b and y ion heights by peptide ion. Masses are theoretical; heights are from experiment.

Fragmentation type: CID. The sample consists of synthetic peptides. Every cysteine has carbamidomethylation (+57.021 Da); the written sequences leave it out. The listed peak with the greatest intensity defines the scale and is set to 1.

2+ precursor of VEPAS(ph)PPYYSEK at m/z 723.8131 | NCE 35
561.2312/0.090 = y9²⁺
609.7576/1.000 = y10²⁺
674.2789/0.130 = y11²⁺
883.4196/0.070 = y7
1218.5078/0.030 = y10

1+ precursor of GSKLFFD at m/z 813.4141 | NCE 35
273.1557/0.030 = b3
281.1132/0.040 = y2
386.2398/0.280 = b4
533.3082/0.690 = b5
541.2657/0.050 = y4
669.3607/0.120 = y5
680.3766/1.000 = b6

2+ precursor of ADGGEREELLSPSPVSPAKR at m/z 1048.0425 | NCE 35
754.4570/0.030 = y7
755.4172/0.010 = y14²⁺
833.4678/0.070 = y15²⁺
844.3431/0.030 = b8
938.5418/0.060 = y9
955.0105/1.000 = y18²⁺
957.4272/0.030 = b9
1012.5240/0.010 = y19²⁺
1025.5739/0.040 = y10
1070.5112/0.010 = b10
1138.6578/0.020 = y11
1157.5433/0.020 = b11
1251.7419/0.050 = y12
1509.8271/0.020 = y14
1920.9662/0.050 = b19

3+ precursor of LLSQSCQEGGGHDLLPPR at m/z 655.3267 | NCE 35
227.1754/0.070 = b2
314.2074/0.020 = b3
369.2245/0.130 = y3
424.2429/0.020 = y7²⁺
442.2660/0.020 = b4
452.7536/0.020 = y8²⁺
481.2643/0.020 = y9²⁺
482.3085/0.040 = y4
509.7751/0.060 = y10²⁺
529.2980/0.030 = b5
574.2964/0.170 = y11²⁺
595.3926/0.040 = y5
627.7802/0.040 = b12²⁺
638.3256/0.200 = y12²⁺
685.2937/0.020 = b13²⁺
710.4196/0.030 = y6
718.3410/0.130 = y13²⁺
741.8357/0.020 = b14²⁺
761.8570/0.400 = y14²⁺
798.3777/0.040 = b15²⁺
817.3873/0.080 = b7
825.8863/0.110 = y15²⁺
869.4023/1.000 = y16²⁺
895.4305/0.010 = b17²⁺
925.9443/0.030 = y17²⁺
946.4299/0.020 = b8
1369.5801/0.030 = b13